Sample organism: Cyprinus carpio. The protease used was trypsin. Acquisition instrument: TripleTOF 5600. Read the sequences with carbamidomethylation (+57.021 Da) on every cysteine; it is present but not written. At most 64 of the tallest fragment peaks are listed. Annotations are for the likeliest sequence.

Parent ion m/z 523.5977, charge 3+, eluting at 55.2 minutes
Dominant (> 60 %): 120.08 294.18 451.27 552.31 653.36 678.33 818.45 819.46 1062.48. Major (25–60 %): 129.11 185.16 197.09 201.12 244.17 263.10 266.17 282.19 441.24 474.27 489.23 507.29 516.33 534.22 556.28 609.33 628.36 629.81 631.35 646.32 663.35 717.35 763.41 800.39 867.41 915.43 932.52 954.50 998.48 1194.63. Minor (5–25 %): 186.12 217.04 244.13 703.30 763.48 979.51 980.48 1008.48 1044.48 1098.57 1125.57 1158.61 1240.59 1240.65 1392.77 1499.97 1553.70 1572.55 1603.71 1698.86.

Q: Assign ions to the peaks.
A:
- y3, 451.27
- y4, 552.31
- y5, 653.36
- y6, 800.39
- y7, 915.43
- y8, 1062.48
- y10²⁺, 629.81
- y11²⁺, 678.33
- b5, 507.29
- y8-H2O, 1044.48
- y10-H2O, 1240.59
- b2-NH3, 197.09
- int PPV, 294.18
- int PPVFD, 556.28
- immonium F, 120.08

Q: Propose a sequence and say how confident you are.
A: VNPPVFDM(+15.99)TTYLR (99%)

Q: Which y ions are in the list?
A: y3, y4, y5, y6, y7, y8, y10 and y11.

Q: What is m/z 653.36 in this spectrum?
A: m/z: 653.36 | Ion: y5 | Description: the last 5 residues (TTYLR), charge 1+

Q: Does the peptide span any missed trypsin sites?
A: None were missed.